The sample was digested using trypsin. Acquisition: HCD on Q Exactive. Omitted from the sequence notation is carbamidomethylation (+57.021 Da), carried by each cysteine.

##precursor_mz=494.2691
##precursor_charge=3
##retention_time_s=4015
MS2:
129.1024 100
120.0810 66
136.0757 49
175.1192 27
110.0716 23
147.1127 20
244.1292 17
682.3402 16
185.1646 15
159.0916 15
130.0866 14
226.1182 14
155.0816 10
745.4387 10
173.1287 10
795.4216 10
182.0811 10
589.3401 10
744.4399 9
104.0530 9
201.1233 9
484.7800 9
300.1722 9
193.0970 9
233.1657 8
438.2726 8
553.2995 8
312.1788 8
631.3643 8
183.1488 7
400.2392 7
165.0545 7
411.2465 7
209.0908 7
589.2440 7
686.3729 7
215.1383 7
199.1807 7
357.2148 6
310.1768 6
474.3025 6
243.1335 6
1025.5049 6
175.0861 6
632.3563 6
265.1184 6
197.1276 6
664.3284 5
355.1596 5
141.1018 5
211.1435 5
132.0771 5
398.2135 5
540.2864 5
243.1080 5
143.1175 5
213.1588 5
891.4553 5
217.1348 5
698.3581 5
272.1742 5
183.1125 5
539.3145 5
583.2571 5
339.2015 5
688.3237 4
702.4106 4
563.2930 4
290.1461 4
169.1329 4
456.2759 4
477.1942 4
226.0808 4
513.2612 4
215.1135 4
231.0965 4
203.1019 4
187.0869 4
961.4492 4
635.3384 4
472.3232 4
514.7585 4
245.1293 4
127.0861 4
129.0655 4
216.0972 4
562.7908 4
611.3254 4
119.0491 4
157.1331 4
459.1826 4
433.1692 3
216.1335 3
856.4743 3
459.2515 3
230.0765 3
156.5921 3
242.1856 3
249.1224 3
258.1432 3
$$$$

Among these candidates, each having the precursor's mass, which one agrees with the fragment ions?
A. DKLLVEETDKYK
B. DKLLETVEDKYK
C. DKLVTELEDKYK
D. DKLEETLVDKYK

Answer C: DKLVTELEDKYK.

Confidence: 0.99
Peak labels:
129.10  y1-H2O
136.08  immonium Y
147.11  y1
244.13  b2
682.34  y5
130.09  y1-NH3
226.12  b2-H2O
795.42  y6
438.27  y3
553.30  y4
400.24  b7²⁺
686.37  b6
357.21  b3
310.18  y2
1025.50  y8
664.33  y5-H2O
398.21  y6²⁺
539.31  b5-H2O
339.20  b3-H2O
563.29  y9²⁺ 13C
456.28  b4
513.26  y8²⁺
562.79  y9²⁺
216.13  a2
Probable co-eluting peptide: FPGYDSESKDFSAEVHR [z=4] - y1 175.12, b2 245.13, y2 312.18, y3 411.25, y4 540.29, y5 611.33, y6 698.36